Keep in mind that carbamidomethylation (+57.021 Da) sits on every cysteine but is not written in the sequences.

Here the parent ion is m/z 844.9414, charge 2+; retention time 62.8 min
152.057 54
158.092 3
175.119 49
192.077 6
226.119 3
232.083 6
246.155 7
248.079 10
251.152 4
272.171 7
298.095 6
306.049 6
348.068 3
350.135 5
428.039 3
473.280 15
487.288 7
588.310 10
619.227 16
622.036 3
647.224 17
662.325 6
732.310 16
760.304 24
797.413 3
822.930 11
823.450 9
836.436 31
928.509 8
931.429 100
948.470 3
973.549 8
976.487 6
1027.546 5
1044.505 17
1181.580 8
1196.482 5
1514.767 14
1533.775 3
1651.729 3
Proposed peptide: RGGYVEVNTPQVVDR (confidence 60%)
Precursor neutral mass: 1687.868 Da
Fragment ions: 158.092 y1-NH3; 175.119 y1; 662.325 b6; 797.413 y7-NH3; 836.436 precursor-NH3^2; 976.487 b9; 1027.546 y9; 1514.767 b14
Probably co-isolated: YGECHLPMDDAQVR (2+), giving 350.135 b3; 473.280 y4; 588.310 y5; 647.224 b5; 760.304 b6; 931.429 y8; 1181.580 y10

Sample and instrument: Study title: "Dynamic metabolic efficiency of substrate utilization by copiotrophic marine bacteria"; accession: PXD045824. Organisms in this study: Alteromonas macleodii and Ruegeria pomeroyi DSS-3. Conditions of this sample: strain: DSS-3; material: cells; medium: glucose + acetate. Proteins were digested with trypsin. Spectra from Orbitrap Fusion.